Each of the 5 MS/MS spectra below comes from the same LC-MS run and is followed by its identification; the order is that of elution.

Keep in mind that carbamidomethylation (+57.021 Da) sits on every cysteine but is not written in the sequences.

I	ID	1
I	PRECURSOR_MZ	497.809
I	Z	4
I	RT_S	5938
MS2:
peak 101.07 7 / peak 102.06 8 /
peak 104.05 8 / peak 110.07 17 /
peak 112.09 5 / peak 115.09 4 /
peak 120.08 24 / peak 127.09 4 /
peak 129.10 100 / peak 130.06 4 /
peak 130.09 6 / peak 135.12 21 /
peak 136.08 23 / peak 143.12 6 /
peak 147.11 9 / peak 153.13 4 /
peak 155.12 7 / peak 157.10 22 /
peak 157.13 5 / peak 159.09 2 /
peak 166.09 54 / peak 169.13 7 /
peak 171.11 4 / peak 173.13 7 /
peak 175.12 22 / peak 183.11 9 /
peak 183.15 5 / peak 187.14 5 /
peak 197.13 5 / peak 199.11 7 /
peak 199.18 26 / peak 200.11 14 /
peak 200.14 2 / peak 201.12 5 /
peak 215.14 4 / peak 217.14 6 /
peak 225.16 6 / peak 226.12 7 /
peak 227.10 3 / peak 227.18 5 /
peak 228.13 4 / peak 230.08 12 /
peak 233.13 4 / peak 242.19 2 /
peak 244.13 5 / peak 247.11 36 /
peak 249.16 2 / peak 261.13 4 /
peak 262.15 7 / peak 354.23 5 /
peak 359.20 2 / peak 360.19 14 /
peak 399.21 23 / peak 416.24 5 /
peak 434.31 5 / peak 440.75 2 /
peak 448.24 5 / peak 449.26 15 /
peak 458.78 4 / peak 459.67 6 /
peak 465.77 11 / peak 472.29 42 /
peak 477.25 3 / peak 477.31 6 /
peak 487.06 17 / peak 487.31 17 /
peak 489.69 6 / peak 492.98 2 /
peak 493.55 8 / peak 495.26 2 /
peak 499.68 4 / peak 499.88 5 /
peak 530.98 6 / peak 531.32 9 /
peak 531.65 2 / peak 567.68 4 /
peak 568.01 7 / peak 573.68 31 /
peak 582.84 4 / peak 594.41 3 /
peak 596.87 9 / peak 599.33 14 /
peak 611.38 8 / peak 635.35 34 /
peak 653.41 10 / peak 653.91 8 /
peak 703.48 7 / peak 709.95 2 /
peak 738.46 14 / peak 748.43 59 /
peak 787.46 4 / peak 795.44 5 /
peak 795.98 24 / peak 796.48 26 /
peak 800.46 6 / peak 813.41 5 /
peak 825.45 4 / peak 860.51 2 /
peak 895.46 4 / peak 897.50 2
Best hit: (carb)-LIKDGLIIRKPVTVHSR (near certain, 99%)
Annotation:
110.07 → imm. H
112.09 → imm. R-NH3
129.10 → a1
157.10 → b1
175.12 → y1
200.11 → y3²⁺
242.19 → a2
262.15 → y2
399.21 → y3
458.78 → y16⁴⁺
493.55 → precursor-NH3⁴⁺
530.98 → y14³⁺
531.32 → y9-H2O²⁺
573.68 → y15³⁺
596.87 → y10²⁺
599.33 → y5
611.38 → y16³⁺
653.41 → y11²⁺
709.95 → y12²⁺
738.46 → y13²⁺
787.46 → y14-NH3²⁺
795.44 → y7
795.98 → y14²⁺
796.48 → y14²⁺+i

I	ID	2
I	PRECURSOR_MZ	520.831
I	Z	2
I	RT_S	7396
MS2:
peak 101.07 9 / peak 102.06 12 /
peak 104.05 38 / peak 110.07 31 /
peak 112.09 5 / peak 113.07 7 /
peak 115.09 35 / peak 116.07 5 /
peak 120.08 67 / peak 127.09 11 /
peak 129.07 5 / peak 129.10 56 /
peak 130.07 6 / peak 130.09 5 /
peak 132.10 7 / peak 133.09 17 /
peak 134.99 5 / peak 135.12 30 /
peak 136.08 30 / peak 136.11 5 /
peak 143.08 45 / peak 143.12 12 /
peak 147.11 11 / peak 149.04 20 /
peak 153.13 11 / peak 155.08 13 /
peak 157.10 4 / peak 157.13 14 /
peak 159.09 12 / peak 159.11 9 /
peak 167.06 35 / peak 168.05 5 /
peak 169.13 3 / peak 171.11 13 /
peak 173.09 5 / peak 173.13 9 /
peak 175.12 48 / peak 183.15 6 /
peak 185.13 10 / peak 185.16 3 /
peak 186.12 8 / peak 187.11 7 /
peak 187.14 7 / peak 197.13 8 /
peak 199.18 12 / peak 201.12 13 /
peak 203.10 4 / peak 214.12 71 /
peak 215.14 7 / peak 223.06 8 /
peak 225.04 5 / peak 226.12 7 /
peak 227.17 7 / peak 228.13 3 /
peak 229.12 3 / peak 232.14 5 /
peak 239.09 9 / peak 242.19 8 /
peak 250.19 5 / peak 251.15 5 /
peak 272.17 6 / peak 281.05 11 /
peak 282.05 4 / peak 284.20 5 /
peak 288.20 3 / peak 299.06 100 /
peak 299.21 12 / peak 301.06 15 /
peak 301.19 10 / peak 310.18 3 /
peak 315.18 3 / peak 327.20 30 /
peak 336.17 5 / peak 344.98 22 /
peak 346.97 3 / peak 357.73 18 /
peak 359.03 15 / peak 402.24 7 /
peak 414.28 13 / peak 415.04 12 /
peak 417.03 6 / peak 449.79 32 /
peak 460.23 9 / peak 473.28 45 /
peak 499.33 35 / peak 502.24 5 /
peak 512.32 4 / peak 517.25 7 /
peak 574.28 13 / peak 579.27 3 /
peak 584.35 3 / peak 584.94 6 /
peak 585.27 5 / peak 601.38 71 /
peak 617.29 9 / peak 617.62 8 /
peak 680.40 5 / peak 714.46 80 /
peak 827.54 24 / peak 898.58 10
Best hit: (carb)-VAILKANLR (near certain, 99%)
Annotation:
112.09 → imm. R-NH3
115.09 → a1
143.08 → b1
175.12 → y1
186.12 → a2
214.12 → b2
288.20 → y2
299.21 → a3
301.19 → y5²⁺
327.20 → b3
357.73 → y6²⁺
402.24 → y3
414.28 → y7²⁺
449.79 → y8²⁺
473.28 → y4
512.32 → precursor-NH3²⁺
584.35 → y5-NH3
601.38 → y5
714.46 → y6
827.54 → y7
898.58 → y8

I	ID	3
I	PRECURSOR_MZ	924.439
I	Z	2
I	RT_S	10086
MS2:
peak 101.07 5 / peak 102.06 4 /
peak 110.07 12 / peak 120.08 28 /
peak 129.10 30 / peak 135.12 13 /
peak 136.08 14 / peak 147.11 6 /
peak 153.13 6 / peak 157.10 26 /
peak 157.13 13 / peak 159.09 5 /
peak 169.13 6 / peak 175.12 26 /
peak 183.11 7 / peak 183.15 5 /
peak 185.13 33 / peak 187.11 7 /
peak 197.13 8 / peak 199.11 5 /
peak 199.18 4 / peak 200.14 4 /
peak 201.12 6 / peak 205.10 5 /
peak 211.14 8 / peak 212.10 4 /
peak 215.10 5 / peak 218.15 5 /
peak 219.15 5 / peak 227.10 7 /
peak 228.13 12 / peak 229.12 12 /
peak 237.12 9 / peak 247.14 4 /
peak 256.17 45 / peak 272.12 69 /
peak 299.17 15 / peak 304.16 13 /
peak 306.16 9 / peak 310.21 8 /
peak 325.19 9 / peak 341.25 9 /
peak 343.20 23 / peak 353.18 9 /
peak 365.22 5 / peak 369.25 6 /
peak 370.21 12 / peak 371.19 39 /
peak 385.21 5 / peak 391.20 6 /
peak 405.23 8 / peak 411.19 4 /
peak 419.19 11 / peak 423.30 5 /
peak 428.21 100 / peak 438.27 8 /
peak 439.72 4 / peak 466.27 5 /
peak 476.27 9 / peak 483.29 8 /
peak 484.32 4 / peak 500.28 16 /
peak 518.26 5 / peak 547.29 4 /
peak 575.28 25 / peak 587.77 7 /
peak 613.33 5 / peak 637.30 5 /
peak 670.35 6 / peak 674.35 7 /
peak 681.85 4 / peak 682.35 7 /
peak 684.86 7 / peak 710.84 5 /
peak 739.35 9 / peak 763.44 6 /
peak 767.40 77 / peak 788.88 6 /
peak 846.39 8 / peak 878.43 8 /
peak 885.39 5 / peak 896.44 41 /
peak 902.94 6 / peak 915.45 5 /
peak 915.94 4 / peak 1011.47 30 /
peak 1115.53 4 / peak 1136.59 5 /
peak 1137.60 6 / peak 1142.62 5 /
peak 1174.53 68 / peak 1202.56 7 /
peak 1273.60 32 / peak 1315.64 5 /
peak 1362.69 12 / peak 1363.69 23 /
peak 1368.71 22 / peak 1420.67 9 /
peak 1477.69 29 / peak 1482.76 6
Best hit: (carb)-IDVGFVYDEPGHAVMR (near certain, 99%)
Annotation:
102.06 → imm. E
110.07 → imm. H
120.08 → imm. F
129.10 → a1
136.08 → imm. Y
157.10 → b1
175.12 → y1
187.11 → int. DV-CO
199.11 → int. EP-CO
205.10 → int. GF
215.10 → int. DV
219.15 → int. FV-CO
227.10 → int. EP
247.14 → int. FV
272.12 → b2
304.16 → int. VGF
306.16 → y2
343.20 → a3
353.18 → b3-H2O
371.19 → b3
405.23 → y3
419.19 → int. DVGF
428.21 → b4
439.72 → y8-H2O²⁺
476.27 → y4
547.29 → a5
575.28 → b5
587.77 → y10²⁺
613.33 → y5
637.30 → y11²⁺
670.35 → y6
674.35 → b6
710.84 → y12²⁺
739.35 → y13²⁺
767.40 → y7
788.88 → y14²⁺
846.39 → y15²⁺
878.43 → y8-H2O
896.44 → y8
915.94 → precursor-NH3²⁺
1011.47 → y9
1174.53 → y10
1273.60 → y11
1420.67 → y12
1477.69 → y13

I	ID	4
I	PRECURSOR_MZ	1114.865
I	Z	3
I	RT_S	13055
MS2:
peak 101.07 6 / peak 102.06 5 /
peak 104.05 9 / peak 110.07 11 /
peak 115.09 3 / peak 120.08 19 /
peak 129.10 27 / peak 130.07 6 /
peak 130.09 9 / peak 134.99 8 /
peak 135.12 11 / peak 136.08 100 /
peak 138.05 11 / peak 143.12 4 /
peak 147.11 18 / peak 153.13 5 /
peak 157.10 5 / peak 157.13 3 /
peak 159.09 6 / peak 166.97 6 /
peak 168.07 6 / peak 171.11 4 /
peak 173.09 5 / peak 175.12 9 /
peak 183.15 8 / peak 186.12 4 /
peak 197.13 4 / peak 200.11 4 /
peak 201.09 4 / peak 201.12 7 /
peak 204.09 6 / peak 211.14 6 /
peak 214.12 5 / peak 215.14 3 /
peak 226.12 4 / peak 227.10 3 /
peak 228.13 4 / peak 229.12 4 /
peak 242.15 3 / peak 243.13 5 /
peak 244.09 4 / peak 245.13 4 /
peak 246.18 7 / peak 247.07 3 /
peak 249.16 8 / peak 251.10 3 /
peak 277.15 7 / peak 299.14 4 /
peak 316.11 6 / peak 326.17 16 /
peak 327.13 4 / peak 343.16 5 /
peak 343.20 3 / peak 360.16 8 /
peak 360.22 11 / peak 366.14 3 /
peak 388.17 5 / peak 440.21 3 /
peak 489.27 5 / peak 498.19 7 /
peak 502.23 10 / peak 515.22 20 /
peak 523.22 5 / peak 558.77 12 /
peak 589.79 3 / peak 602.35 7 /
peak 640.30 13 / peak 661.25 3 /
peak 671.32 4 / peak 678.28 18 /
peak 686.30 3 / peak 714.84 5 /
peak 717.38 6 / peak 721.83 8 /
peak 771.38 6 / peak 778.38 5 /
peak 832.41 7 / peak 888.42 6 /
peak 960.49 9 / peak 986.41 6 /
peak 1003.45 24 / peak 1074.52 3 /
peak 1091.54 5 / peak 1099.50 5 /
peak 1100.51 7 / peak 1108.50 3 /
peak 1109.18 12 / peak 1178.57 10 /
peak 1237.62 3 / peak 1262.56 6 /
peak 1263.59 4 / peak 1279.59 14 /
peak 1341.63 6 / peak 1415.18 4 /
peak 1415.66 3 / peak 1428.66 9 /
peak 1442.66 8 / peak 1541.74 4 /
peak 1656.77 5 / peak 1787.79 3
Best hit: (carb)-RAEDYPIDLYYLMDLSYSMKDDLENVK (very likely, 90%)
Annotation:
102.06 → imm. E
104.05 → imm. M
129.10 → y1-H2O
130.09 → y1-NH3
136.08 → imm. Y
147.11 → y1
173.09 → int. AE-CO
183.15 → int. PI-CO
186.12 → int. NV-CO
200.11 → b1
201.09 → int. AE
201.12 → int. LS
211.14 → int. PI
214.12 → int. NV
215.14 → int. LE-CO
229.12 → int. ID
243.13 → int. LE
244.09 → int. EN
245.13 → int. LM
246.18 → y2
247.07 → int. MD
249.16 → int. LY-CO
251.10 → int. SY
277.15 → int. LY
299.14 → int. YY-CO
316.11 → int. AED
326.17 → int. PID
327.13 → int. YY
343.16 → int. ENV
343.20 → y3-NH3
360.16 → int. LMD
360.22 → y3
388.17 → b6²⁺
440.21 → int. LYY
489.27 → y4
498.19 → b4-NH3
502.23 → b8²⁺
515.22 → b4
523.22 → int. YLMD
558.77 → b9²⁺
589.79 → y10²⁺
602.35 → y5
640.30 → b10²⁺
661.25 → b5-NH3
671.32 → y11²⁺
678.28 → b5
714.84 → y12²⁺
717.38 → y6
721.83 → b11²⁺
771.38 → y13²⁺
778.38 → b12²⁺
832.41 → y7
888.42 → b7
960.49 → y8
986.41 → b8-NH3
1003.45 → b8
1074.52 → y9-NH3
1091.54 → y9
1099.50 → b9-NH3
1109.18 → precursor-NH3³⁺
1178.57 → y10
1262.56 → b10-NH3
1279.59 → b10
1341.63 → y11
1428.66 → y12
1442.66 → b11
1541.74 → y13
1656.77 → y14

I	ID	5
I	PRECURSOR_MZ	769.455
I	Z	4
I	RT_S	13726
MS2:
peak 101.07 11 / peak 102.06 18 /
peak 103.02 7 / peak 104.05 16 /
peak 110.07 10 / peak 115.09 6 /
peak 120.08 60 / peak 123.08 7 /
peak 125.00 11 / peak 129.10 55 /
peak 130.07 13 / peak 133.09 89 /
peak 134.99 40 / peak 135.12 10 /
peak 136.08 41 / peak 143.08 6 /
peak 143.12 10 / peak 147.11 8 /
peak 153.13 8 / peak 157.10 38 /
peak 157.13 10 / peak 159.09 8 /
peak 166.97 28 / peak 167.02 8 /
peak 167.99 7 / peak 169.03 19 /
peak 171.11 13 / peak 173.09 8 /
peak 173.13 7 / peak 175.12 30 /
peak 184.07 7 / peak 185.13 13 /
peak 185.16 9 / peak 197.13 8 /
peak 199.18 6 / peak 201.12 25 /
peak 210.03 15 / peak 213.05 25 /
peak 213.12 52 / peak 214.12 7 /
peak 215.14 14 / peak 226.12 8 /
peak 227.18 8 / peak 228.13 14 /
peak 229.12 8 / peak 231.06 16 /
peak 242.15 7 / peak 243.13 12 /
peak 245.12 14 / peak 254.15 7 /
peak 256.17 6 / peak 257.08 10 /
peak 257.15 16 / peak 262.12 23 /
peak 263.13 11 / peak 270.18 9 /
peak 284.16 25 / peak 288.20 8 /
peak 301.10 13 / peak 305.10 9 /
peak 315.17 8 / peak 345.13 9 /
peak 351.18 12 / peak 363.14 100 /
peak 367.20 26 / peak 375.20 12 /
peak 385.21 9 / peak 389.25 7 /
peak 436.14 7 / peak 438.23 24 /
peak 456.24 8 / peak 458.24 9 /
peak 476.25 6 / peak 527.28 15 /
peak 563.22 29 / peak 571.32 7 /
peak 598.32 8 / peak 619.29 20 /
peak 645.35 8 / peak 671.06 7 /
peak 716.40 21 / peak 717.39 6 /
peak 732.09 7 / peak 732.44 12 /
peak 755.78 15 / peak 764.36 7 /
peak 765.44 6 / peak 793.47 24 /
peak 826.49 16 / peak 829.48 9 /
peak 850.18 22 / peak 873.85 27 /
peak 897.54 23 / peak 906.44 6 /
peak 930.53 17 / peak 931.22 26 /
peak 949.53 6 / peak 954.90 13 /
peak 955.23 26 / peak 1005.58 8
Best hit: (ac)-AVATAAAVLAALGGALWLAARRFVGPRVQR (very likely, 90%)
Annotation:
101.07 → imm. Q
120.08 → imm. F
159.09 → imm. W
175.12 → y1
185.13 → a2
213.12 → b2
214.12 → int. AAA
228.13 → int. LGG
242.15 → int. AAV
254.15 → int. VGP
256.17 → a3
284.16 → b3
315.17 → int. ATAA
367.20 → b4-H2O
385.21 → b4
438.23 → b5-H2O
456.24 → b5
527.28 → b6
598.32 → b7
732.09 → y20³⁺
755.78 → y21³⁺
793.47 → y22³⁺
826.49 → y23³⁺
850.18 → y24³⁺
873.85 → y25³⁺
897.54 → y26³⁺
931.22 → y27³⁺
954.90 → y28³⁺
1005.58 → y18²⁺

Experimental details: Sample from Homo sapiens. Peptides were produced with trypsin as the protease. Frag. method: HCD.